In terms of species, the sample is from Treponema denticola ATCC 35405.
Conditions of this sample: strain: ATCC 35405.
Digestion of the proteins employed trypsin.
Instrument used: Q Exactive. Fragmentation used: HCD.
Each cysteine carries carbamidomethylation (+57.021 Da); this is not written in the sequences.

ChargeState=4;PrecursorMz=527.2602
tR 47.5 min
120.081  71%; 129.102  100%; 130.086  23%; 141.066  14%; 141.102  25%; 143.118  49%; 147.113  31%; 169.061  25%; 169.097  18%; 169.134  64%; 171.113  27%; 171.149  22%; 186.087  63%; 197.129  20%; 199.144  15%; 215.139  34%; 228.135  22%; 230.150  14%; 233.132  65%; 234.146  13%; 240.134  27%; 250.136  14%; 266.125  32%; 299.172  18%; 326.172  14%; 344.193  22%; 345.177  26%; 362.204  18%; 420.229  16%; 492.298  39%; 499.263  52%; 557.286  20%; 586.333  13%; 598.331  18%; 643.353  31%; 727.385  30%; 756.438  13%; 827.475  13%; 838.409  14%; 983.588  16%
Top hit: M[+15.9949]IELTKENFEQEVHQSK (high)
Calculated mass: 2105.0099 Da
Matched intensity: 43%
Protein match: Thioredoxin (trxA, Q73PQ3)
Residues: 1-17
Protein's organism: Treponema denticola
Interpreted peaks: 129.102 y1-H2O | 120.081 imm. F | 233.132 a2 | 499.263 y4 | 147.113 y1 | 345.177 y3-NH3 | 130.086 y1-NH3 | 344.193 y3-H2O | 197.129 b2-CH4SO | 362.204 y3 | 598.331 y5 | 326.172 b3-CH4SO | 838.409 y7-NH3 | 250.136 y4²⁺ | 234.146 y2
Likely also present: LNALGPGGLSR (2+, m/z 527.81): 228.135 b2 | 299.172 b3 | 586.333 y6 | 643.353 y7 | 756.438 y8 | 827.475 y9